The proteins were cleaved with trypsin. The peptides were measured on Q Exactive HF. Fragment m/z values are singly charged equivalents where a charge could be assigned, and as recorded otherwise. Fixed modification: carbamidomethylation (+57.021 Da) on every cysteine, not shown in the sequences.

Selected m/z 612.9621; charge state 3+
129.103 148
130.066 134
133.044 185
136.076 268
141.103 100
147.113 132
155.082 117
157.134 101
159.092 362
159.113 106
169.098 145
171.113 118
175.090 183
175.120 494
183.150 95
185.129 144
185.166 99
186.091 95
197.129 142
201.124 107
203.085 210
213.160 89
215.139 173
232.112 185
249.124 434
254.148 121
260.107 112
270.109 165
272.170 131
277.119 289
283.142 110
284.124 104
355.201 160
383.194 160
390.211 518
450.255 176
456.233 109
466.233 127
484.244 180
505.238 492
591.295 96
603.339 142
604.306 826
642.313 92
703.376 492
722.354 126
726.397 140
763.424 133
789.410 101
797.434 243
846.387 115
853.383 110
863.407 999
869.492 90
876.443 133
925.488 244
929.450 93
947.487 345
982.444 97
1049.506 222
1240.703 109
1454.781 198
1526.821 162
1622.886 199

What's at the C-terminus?
Arginine (R).

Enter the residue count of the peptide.
16 residues.

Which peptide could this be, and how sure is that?
MALGTWQSVCVVDTNR
Certainty: confident, 99%

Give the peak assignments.
y7 863.41; y5 604.31; y3 390.21; y1 175.12; y4 505.24; y6 703.38; immonium W 159.09; y9 1049.51; b2 203.09; immonium C(cam) 133.04; a2 175.09; y7-NH3 846.39; b5-H2O 456.23; b6-H2O 642.31

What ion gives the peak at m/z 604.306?
What appears at m/z 604.306 is y5, namely the last 5 residues (VDTNR), charge 1+.

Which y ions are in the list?
y1, y3, y4, y5, y6, y7 and y9.

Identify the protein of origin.
YjbQ family protein (SRIMR7_04425, A0ABY3YVK5), residues 112 to 127.